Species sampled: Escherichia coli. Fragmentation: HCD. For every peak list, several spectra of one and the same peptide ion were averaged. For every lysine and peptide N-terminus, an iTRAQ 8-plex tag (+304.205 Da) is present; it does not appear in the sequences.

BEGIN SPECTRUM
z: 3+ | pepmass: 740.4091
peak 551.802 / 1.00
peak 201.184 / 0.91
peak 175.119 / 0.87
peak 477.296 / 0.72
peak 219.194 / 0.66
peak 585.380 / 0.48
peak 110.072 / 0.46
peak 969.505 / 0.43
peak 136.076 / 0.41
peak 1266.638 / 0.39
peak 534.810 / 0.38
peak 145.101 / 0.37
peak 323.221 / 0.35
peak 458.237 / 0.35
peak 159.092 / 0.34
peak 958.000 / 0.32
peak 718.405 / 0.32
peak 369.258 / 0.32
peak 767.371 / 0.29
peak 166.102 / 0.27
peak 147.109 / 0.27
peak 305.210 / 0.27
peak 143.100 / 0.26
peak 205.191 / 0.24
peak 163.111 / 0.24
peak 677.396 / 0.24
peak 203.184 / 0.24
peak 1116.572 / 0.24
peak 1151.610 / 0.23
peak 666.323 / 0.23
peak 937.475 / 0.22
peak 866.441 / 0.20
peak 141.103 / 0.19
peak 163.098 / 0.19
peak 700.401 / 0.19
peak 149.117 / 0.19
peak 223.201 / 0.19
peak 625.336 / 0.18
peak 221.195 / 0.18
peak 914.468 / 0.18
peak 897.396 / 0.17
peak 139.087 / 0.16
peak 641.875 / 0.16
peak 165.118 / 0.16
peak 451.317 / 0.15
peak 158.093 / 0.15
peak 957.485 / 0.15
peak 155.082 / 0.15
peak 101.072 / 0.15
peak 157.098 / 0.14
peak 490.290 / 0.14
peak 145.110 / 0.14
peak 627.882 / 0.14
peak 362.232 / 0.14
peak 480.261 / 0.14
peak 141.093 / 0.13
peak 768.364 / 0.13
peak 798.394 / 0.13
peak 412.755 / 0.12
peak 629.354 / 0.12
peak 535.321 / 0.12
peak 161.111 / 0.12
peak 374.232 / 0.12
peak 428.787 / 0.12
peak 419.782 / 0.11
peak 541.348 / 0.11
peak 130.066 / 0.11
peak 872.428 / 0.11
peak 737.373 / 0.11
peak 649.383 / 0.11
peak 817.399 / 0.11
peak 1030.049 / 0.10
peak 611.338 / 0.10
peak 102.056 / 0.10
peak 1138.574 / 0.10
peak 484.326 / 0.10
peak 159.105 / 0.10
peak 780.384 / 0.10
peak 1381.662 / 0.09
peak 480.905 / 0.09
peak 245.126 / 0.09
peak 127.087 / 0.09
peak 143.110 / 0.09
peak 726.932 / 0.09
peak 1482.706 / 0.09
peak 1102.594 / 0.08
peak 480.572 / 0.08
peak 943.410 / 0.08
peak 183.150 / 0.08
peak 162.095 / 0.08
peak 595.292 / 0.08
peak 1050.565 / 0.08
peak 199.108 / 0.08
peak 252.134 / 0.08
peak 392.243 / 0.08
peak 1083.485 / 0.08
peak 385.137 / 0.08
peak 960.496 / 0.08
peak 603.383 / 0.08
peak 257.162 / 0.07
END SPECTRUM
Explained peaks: 175.119 y1 +R, 480.261 y4 +AFS, 666.323 y6 +GE, 767.371 y7 +T, 866.441 y8 +V, 937.475 y9 +A, 1050.565 y10 +L, 1151.610 y11 +T, 1266.638 y12 +D, 1381.662 y13 +N[+0.9840], 1482.706 y14 +T, 369.258 b1^2 +K, 419.782 b2^2 +T, 477.296 b3^2 +N[+0.9840], 534.810 b4^2 +D, 641.875 b6^2 +TL, 677.396 b7^2 +A, 726.932 b8^2 +V, 158.093 y1-NH3, 245.126 y2-NH3, 102.056 imm. E, 305.210 whole tag, 535.321 b4^2 isotope, 768.364 y7 isotope
Match: KTN[+0.9840]DTLAVTGEAFSR
Estimated probability: 99%
Elemental formula: C82[13C]14H159N25[15N]2O32; Calculated monoisotopic mass: 2218.2055 Da; Bonds covered: 11 of 14; Protein: L-cystine-binding protein TcyJ (tcyJ, P0AEM9); Location: 207-221; Protein's organism: Escherichia coli